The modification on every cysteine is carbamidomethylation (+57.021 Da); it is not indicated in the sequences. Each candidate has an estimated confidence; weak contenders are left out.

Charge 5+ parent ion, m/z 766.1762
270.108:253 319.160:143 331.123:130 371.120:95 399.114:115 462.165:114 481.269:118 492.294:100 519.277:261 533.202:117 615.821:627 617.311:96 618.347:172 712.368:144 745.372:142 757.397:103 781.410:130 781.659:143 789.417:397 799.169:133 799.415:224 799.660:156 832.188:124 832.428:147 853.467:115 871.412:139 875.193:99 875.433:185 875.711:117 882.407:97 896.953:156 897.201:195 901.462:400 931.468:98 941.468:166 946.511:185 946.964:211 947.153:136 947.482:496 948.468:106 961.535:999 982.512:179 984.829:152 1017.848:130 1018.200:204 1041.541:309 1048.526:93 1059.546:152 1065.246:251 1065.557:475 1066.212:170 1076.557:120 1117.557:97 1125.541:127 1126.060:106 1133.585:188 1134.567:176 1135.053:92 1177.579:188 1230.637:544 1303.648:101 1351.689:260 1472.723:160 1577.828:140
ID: NESGDMAAVIHPNLQDQDWKPLHPGDPVFVSLDGK 0.99
Calculated monoisotopic mass: 3825.8421 Da | Mass error: +0.7 ppm | From protein: Aspartoacylase (Aspa, Q8R3P0) | Residues: 233-267 | Order taken from the database: N1-S3, G4-A7, P12-D16, Q17-D18, P21-H23, P27-F29, S31-L32, D33-K35
Ions assigned: 270.108 = internal PGD; 319.160 = y(3); 331.123 = b(3); 371.120 = b(4)-NH3; 481.269 = y(9)^2; 519.277 = y(5); 615.821 = y(12)^2; 618.347 = y(6); 712.368 = y(19)^3; 789.417 = y(15)^2; 853.467 = y(16)^2; 901.462 = y(24)^3; 946.511 = y(17)^2; 947.153 = y(25)^3; 961.535 = y(9); 984.829 = y(26)^3; 1017.848 = y(27)^3; 1041.541 = y(28)^3; 1059.546 = y(10)-NH3; 1076.557 = y(10); 1133.585 = y(11); 1230.637 = y(12); 1351.689 = y(24)^2; 1577.828 = y(15)

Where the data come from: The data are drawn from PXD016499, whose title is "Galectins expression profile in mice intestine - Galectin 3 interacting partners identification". Organism(s): Mus musculus. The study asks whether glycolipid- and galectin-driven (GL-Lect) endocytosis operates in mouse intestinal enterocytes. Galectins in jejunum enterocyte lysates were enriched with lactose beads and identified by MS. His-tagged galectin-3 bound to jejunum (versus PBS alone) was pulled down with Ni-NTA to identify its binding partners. Experimental condition: strain: C57BL/6; material: jejunum enterocytes. Proteolysis was carried out with trypsin. These are HCD spectra.